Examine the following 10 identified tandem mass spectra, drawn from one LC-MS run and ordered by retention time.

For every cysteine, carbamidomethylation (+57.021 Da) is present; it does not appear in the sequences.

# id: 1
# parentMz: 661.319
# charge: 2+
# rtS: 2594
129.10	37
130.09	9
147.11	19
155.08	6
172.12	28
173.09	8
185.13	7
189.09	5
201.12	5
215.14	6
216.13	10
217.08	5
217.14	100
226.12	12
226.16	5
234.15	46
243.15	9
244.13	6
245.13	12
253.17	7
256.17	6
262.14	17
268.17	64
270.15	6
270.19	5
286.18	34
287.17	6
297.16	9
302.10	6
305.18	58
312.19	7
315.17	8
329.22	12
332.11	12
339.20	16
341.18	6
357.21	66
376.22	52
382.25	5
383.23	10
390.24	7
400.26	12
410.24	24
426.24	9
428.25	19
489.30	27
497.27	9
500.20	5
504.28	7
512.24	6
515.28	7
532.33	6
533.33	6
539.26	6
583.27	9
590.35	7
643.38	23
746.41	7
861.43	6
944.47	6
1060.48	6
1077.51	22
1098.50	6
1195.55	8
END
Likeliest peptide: MISEDLENKKD (confident)
Mods: none
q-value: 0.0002
Taxon: Fusobacterium nucleatum
Measured neutral mass: 1320.623 Da
What each peak is: a2 (217.14), y9 (1077.51), y2 (262.14), b2 (245.13), y4 (504.28), y3 (390.24), y6 (746.41), y2-H2O (244.13), y7 (861.43), y9++ (539.26)

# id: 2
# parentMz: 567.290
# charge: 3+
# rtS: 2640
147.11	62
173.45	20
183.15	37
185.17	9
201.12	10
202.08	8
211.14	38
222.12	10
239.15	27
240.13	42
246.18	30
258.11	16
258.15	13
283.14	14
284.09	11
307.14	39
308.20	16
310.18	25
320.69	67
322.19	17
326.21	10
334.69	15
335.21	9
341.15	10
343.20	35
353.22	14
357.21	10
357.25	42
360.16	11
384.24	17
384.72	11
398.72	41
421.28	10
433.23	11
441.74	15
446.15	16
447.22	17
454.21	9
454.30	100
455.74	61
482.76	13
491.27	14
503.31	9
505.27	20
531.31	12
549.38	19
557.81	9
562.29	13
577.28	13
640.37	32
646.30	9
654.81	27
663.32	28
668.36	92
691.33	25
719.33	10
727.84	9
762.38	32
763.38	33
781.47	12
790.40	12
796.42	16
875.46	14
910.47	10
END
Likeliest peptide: GGIRFHQNVNSDEVK (confident)
Mods: none
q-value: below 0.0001
Taxon: Fusobacterium nucleatum
Measured neutral mass: 1698.848 Da
What each peak is: b6 (668.36), y1 (147.11), b8++ (455.74), b7++ (398.72), a6 (640.37), y2 (246.18), b12++ (663.32), b12-NH3++ (654.81), y6 (691.33), b9++ (505.27), b8-NH3++ (447.22), b4 (384.24), b7 (796.42), NSDE internal (446.15), b6++ (334.69), y5 (577.28), b10++ (562.29), y7 (790.40), b5 (531.31), y3-H2O (357.21), b13-NH3++ (719.33), b8 (910.47), b13++ (727.84), a5 (503.31)

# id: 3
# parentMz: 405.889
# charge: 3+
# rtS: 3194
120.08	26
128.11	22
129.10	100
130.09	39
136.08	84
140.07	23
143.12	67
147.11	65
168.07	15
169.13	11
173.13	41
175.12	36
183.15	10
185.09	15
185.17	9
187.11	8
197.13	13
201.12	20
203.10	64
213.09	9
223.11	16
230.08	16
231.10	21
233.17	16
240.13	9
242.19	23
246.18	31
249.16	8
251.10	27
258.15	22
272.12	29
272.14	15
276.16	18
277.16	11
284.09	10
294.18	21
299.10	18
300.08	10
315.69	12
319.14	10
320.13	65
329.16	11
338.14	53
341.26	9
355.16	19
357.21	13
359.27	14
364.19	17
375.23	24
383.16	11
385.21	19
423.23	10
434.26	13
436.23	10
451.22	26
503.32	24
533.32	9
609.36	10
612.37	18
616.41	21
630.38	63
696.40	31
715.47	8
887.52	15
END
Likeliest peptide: GINDSVPVMKR (probable)
Mods: none
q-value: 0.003
Taxon: Fusobacterium nucleatum
Measured neutral mass: 1214.645 Da
What each peak is: a2 (143.12), y5 (630.38), y1 (175.12), y3 (434.26), y5++ (315.69), b4-NH3 (383.16), y4 (533.32)
Probable co-eluting peptide: VTEGDVLKVEK (3+, m/z 406.23): y1 (147.11), b2 (201.12), y2 (276.16), y3 (375.23), y4 (503.32), y5 (616.41), y6 (715.47), y8 (887.52)

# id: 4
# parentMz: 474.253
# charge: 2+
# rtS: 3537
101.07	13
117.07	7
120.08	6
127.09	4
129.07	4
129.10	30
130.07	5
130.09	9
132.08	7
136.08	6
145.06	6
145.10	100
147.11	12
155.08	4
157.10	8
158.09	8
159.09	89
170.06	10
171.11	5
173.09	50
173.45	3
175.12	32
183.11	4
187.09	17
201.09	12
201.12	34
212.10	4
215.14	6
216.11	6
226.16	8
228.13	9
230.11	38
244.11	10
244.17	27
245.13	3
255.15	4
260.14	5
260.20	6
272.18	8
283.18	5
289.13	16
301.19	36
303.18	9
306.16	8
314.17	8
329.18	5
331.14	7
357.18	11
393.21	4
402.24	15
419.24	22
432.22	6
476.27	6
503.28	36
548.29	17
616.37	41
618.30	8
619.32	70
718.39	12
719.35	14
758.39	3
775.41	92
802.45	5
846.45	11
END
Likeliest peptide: TAGVAEIMR (confident)
Mods: none
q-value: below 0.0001
Taxon: Fusobacterium nucleatum
Measured neutral mass: 946.491 Da
What each peak is: a2 (145.10), y7 (775.41), y5 (619.32), b2 (173.09), b3 (230.11), y1 (175.12), GV-CO internal (129.10), y3 (419.24), y4 (548.29), y2-NH3 (289.13), AG-CO internal (101.07), y6 (718.39), AE internal (201.09), GVAE internal (357.18), y8 (846.45), AGV internal (228.13), GV internal (157.10), AEI internal (314.17), y1-NH3 (158.09), y2 (306.16), VA internal (171.11), b4 (329.18), b3-H2O (212.10), b2-H2O (155.08), AG internal (129.07), IM internal (245.13), y7-NH3 (758.39)
Probable co-eluting peptide: SGWITTGPK (2+, m/z 473.75): b2 (145.06), y1 (147.11), y2 (244.17), y3 (301.19), b3 (331.14), y4 (402.24), y5 (503.28), y6 (616.37), y7 (802.45)

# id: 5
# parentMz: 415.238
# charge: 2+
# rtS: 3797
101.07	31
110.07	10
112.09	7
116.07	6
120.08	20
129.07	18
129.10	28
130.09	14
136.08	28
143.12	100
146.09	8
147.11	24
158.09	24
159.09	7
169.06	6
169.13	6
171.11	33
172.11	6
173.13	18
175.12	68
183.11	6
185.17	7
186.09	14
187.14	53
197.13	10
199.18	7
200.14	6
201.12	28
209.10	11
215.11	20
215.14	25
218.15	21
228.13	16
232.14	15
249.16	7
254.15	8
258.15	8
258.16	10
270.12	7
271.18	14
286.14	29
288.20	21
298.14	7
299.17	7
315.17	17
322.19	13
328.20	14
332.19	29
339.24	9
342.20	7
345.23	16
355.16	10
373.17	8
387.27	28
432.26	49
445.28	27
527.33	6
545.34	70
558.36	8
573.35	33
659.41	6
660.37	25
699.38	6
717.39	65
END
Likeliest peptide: AGQWVIR (confident)
Mods: none
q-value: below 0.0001
Taxon: Fusobacterium nucleatum
Measured neutral mass: 828.461 Da
What each peak is: y1 (175.12), y4 (573.35), a2 (101.07), y3 (387.27), y1-NH3 (158.09), y2 (288.20), b2 (129.07), y2-NH3 (271.18), immonium R-NH3 (112.09), immonium W (159.09)
Probable co-eluting peptide: LGDLSLGR (2+, m/z 415.74): b2 (171.11), y2 (232.14), b3 (286.14), y3 (345.23), y4 (432.26), y5 (545.34), y6 (660.37), y7 (717.39)

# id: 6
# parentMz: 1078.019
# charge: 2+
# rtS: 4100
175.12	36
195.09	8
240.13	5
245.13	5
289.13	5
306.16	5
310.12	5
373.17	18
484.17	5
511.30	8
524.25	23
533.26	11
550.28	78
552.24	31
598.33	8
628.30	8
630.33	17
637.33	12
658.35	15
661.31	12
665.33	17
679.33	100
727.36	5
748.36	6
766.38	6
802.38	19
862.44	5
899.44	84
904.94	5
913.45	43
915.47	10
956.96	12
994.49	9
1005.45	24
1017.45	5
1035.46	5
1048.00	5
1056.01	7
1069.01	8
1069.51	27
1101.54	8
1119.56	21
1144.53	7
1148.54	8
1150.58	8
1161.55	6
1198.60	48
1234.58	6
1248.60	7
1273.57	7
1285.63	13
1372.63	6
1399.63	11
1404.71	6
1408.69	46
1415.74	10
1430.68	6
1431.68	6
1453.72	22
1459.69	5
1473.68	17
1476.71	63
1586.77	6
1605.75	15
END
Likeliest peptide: LEDGHITVERPNDEPFMR (confident)
Mods: none
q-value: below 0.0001
Taxon: Fusobacterium nucleatum
Measured neutral mass: 2154.023 Da
What each peak is: y5 (679.33), y15++ (899.44), y4 (550.28), b13 (1476.71), y1 (175.12), b5 (552.24), p-NH3++ (1069.51), y8 (1005.45), a5 (524.25), y12-NH3 (1473.68), b6 (665.33), b14 (1605.75), y5-H2O (661.31), y16++ (956.96), a6 (637.33), y4-NH3 (533.26), b9 (994.49), p-H2O++ (1069.01), b10 (1150.58), GH internal (195.09), y10-NH3 (1273.57), y9-NH3 (1144.53), b7-H2O (748.36), y11-NH3 (1372.63), y9 (1161.55), y13-NH3 (1586.77), b7 (766.38), DGH internal (310.12), b13-NH3 (1459.69), PF internal (245.13), y2 (306.16), y2-NH3 (289.13)

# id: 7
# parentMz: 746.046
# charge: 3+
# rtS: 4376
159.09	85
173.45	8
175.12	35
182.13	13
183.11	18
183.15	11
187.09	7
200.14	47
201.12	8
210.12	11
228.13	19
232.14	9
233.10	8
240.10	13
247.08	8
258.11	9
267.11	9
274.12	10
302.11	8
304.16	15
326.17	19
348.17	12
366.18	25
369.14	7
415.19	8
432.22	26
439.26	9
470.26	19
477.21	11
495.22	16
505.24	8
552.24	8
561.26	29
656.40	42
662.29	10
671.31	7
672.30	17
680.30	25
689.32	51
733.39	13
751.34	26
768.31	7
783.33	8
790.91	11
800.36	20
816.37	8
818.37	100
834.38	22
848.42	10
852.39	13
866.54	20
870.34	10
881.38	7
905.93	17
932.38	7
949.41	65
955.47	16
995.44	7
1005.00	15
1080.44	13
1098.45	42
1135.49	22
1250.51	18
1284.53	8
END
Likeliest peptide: QVVVDDDIAVENSTYTVGRR (probable)
Mods: none
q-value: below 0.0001
Taxon: Fusobacterium nucleatum
Measured neutral mass: 2235.116 Da
What each peak is: a2 (200.14), y1 (175.12), b2 (228.13), y8++ (470.26), y16++ (905.93), b9 (955.47), y18++ (1005.00), y13++ (733.39), b2-H2O (210.12), y14++ (790.91), y15++ (848.42)
Probable co-eluting peptide: EVHEGQATMDWMEQEQER (3+, m/z 744.98): y2 (304.16), b3 (366.18), y3 (432.22), b4 (495.22), b5 (552.24), y4 (561.26), b6 (680.30), y5 (689.32), b7 (751.34), y6 (818.37), b8 (852.39), y7 (949.41), b10 (1098.45), y8 (1135.49), y9 (1250.51), b11 (1284.53)

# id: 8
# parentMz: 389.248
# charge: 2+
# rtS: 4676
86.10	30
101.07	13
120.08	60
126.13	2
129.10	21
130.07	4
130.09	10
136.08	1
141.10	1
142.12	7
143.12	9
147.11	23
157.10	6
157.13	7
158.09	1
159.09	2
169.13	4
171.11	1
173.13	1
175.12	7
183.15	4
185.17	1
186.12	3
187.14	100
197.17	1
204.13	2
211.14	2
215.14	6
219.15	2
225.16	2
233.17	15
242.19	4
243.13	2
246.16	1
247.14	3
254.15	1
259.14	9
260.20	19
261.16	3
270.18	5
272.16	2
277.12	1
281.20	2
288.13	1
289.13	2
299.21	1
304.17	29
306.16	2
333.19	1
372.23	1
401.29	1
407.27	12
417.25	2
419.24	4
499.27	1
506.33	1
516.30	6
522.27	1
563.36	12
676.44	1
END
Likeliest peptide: TLGVFLK (confident)
Mods: none
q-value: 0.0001
Taxon: Fusobacterium nucleatum
Measured neutral mass: 776.481 Da
What each peak is: a2 (187.14), immonium F (120.08), immonium L/I (86.10), GVF internal (304.17), y1 (147.11), y1-H2O (129.10), y2 (260.20), FL-CO internal (233.17), y3 (407.27), y5 (563.36), y1-NH3 (130.09), LG-CO internal (143.12), GV internal (157.10), b2 (215.14), LGV internal (270.18), y2-H2O (242.19), FL internal (261.16), VF internal (247.14), VF-CO internal (219.15), LGVF internal (417.25), b3 (272.16), y4 (506.33), LG internal (171.11), b3-H2O (254.15), y6 (676.44)

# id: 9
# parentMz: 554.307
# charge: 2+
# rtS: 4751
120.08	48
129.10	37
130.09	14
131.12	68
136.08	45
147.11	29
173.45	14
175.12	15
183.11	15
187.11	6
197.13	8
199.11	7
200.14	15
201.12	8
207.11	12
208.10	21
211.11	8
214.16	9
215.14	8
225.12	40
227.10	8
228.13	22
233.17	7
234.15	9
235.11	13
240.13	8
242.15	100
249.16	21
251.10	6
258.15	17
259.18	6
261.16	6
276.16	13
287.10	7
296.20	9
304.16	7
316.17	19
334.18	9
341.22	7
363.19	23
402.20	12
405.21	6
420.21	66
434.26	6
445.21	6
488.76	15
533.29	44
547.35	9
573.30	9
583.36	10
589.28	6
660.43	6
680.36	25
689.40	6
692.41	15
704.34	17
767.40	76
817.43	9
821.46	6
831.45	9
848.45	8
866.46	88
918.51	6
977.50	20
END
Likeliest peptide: LQVSFLGSEK (confident)
Mods: none
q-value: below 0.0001
Taxon: Fusobacterium nucleatum
Measured neutral mass: 1106.599 Da
What each peak is: b2 (242.15), y8 (866.46), y7 (767.40), y4 (420.21), immonium F (120.08), y5 (533.29), b2-NH3 (225.12), y1-H2O (129.10), y1 (147.11), y6 (680.36), y3 (363.19), QV internal (228.13), y9-NH3 (977.50), VSF-H2O internal (316.17), y2-H2O (258.15), QV-CO internal (200.14), y9-H2O++ (488.76), y1-NH3 (130.09), y2 (276.16), SF internal (235.11), y4-H2O (402.20), SF-CO internal (207.11), a2 (214.16), VSF internal (334.18), y8-H2O (848.45), b3 (341.22), FL-CO internal (233.17), FL internal (261.16), VS internal (187.11), SFLG internal (405.21)
Probable co-eluting peptide: DGNYIISISK (2+, m/z 555.30): y2 (234.15), b3 (287.10), y4 (434.26), y5 (547.35), y6 (660.43)

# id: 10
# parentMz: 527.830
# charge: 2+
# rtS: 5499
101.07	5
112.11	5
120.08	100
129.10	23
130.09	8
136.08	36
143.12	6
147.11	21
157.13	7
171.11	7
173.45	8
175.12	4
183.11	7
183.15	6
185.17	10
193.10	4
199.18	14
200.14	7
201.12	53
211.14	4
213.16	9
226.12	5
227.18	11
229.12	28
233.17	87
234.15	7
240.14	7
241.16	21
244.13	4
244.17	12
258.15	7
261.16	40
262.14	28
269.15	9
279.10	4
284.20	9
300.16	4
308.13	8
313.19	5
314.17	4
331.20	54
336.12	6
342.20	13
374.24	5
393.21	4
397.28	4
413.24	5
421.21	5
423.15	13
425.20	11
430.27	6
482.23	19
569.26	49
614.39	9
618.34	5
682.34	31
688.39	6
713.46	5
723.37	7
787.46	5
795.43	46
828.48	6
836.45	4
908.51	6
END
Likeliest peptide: DILVLAVPSK (confident)
Mods: none
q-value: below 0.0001
Taxon: Fusobacterium nucleatum
Measured neutral mass: 1053.645 Da
What each peak is: y3 (331.20), a2 (201.12), b2 (229.12), y1-H2O (129.10), y1 (147.11), b3 (342.20), VLA internal (284.20), y6 (614.39), y1-NH3 (130.09), y2 (234.15), y4 (430.27), y3-H2O (313.19), y4-NH3 (413.24), y7 (713.46), LVLA internal (397.28), y3-NH3 (314.17)
Probable co-eluting peptide: FLLLSGYDK (2+, m/z 528.29): b2 (261.16), y2 (262.14), b3 (374.24), y3 (425.20), y4 (482.23), y5 (569.26), y6 (682.34), y7 (795.43), y8 (908.51)

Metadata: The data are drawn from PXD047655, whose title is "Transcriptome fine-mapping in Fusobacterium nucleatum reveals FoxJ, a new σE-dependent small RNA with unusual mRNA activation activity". Biological source: Fusobacterium nucleatum subsp. nucleatum ATCC 23726. Conditions of this sample: strain: ATCC 23726; material: cells; genome: NZ_CP028109.1. The peptides result from digestion with trypsin. Instrument = Orbitrap Fusion; fragmentation = HCD.